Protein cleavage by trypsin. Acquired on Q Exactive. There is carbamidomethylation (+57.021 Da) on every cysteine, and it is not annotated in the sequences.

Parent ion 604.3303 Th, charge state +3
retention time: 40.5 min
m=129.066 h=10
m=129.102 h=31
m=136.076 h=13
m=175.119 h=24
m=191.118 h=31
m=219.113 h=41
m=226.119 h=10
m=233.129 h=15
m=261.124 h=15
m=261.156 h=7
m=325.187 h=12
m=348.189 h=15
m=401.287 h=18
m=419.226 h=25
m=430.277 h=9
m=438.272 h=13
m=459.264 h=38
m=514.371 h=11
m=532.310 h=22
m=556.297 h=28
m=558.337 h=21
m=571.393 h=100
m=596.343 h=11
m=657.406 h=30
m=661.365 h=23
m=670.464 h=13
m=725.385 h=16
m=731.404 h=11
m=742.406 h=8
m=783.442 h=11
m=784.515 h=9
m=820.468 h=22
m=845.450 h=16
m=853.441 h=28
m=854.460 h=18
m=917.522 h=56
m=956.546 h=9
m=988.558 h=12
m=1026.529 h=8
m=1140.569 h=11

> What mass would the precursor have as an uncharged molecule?
Evaluating 3 × (m/z − 1.00728) gives 1809.969 Da.

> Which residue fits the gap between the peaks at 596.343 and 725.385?
They sit 129.042 apart, and that matches glutamate (E) (residue mass 129.043).

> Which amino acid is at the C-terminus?
Residue: lysine (K).

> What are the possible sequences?
  LPGAVSAEQLNQALASNK: near certain

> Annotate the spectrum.
  129.10 y1-H2O
  226.12 internal PGA
  261.16 y2
  325.19 internal PGAV
  348.19 y3
  419.23 y4
  438.27 b5
  532.31 y5
  596.34 b7
  725.39 b8
  731.40 y7
  845.45 y8
  853.44 b9
Probably mixed in: KLLDQGQAGDNVGILLR/3 at m/z 604.01, with y1 175.12, y3 401.29, y4 514.37, y5 571.39, y6 670.46, b7 783.44, b10 1026.53, b11 1140.57